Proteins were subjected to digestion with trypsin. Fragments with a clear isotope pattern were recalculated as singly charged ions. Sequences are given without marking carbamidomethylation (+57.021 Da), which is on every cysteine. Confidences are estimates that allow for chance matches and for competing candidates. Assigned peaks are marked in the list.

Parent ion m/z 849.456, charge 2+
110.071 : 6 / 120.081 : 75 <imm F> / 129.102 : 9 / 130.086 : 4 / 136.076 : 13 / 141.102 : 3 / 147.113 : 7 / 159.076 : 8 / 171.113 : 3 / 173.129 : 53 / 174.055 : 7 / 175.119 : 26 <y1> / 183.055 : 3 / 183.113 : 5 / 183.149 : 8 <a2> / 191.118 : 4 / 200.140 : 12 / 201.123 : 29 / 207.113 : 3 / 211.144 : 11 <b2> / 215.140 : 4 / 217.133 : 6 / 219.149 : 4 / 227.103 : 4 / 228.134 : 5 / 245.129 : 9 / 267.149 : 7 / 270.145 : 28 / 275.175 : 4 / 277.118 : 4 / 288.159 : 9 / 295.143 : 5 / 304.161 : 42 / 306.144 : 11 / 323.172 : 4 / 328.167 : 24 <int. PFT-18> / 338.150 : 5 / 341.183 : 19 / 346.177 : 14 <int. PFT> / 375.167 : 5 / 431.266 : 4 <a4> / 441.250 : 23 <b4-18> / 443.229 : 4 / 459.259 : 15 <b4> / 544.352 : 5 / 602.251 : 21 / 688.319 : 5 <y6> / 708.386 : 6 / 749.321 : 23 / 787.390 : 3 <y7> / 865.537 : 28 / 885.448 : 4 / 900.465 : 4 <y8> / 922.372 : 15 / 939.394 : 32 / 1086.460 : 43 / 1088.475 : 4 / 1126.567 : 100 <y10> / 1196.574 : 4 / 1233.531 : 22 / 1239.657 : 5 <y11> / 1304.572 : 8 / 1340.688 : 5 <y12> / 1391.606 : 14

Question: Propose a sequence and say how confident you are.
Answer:
1. LPFTIPELVANAPCR 99%

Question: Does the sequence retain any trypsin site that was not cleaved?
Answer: There are none.

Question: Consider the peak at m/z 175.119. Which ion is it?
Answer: The ion at m/z 175.119 is y1, corresponding to the last residue (R), charge 1+.

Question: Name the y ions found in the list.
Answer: y1, y6, y7, y8, y10, y11 and y12.